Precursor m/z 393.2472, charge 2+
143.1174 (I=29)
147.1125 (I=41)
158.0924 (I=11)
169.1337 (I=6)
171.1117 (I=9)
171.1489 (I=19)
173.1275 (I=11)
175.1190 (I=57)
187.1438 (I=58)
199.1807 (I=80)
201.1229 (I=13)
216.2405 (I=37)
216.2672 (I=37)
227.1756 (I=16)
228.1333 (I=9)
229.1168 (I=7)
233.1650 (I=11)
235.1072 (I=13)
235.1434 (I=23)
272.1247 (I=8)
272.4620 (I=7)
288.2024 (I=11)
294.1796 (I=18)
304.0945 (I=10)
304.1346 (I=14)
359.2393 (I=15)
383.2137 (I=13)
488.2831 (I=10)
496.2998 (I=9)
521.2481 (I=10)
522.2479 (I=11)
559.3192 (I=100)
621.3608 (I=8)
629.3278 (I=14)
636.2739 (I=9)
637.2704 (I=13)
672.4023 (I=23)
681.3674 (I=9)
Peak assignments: y1-17 (158.0924) | y1 (175.1190) | a2 (199.1807) | b2 (227.1756) | internal AEA (272.1247) | y2 (288.2024) | y3 (359.2393) | y4 (488.2831) | y5 (559.3192) | y6 (672.4023)
Candidates, best first: {"IIAEALR": 0.50, "ILAEAIR": 0.50}
Mass alone cannot separate the I and L versions.

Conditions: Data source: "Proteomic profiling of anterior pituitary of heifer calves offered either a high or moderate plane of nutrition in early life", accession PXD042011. Organism of origin: Bos taurus. Experimental condition: material: anterior pituitary; time: 21 weeks of age. Protease for the digest: trypsin. Which instrument and fragmentation? Q Exactive HF and HCD.